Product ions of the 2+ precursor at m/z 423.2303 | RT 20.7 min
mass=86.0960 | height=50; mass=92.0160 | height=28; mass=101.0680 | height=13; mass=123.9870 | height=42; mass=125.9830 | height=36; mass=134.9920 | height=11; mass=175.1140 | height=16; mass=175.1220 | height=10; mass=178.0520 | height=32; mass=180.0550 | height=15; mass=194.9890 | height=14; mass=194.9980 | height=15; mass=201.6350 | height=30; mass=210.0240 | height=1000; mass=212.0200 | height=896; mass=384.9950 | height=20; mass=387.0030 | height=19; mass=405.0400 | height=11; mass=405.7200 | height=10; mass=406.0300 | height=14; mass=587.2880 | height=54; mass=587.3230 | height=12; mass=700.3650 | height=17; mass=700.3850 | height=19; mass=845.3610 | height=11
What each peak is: 175.1220 [y1+] | 587.2880 [y5-NH3+] | 700.3650 [y6-NH3+] | 86.0960 [imm L/I]
Rank 1: GALSDRAR (about even, 60%)
Neutral mass: 844.446 Da

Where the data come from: Biological source: Streptomyces globisporus. A Streptomyces globisporus isolate (strain M1) from the rhizosphere of a traditional medicinal plant was characterised as a source of antimicrobial secondary metabolites. Its intracellular proteome from mycelium of a three-day broth culture was profiled by a single label-free shotgun proteomics run. Sample details: strain: M1 (rhizosphere isolate); material: mycelium (intracellular proteins); time: 3 days; extract: tryptic/Lys-C peptides of TCA-precipitated protein. Digest: trypsin. The mass spectrometer was TripleTOF 5600.